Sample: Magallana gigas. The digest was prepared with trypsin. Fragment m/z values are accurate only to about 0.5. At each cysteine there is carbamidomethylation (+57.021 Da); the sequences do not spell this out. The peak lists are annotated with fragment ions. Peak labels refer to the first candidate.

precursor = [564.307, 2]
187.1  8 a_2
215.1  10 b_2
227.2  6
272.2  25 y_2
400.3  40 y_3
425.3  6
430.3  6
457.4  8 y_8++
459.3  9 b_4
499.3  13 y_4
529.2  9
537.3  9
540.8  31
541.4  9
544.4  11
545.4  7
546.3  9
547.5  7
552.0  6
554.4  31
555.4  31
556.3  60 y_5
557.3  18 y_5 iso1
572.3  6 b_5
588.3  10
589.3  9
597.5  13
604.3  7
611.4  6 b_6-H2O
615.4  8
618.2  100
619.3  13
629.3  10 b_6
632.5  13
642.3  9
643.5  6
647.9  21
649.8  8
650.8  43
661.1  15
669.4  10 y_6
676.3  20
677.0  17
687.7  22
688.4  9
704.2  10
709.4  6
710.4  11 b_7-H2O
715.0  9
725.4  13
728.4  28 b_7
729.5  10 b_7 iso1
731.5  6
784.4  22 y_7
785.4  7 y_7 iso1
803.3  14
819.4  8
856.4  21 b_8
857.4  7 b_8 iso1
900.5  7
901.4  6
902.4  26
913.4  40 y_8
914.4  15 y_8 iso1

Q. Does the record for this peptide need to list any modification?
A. No modifications to list.

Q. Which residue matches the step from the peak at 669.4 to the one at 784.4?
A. They sit 115.0 apart, and that matches aspartate (D) (residue mass 115.0).

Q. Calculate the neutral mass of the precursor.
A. In daltons, 1126.599, from (m/z − 1.00728) × 2.

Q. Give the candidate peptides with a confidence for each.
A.
#1 TLEDLGVQPR (firm)

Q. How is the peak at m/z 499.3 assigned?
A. For m/z 499.3, the assignment is y_4: the last 4 residues (VQPR), charge 1+.

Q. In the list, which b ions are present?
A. b2, b4, b5, b6, b7 and b8.

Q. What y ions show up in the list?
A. y2, y3, y4, y5, y6, y7 and y8.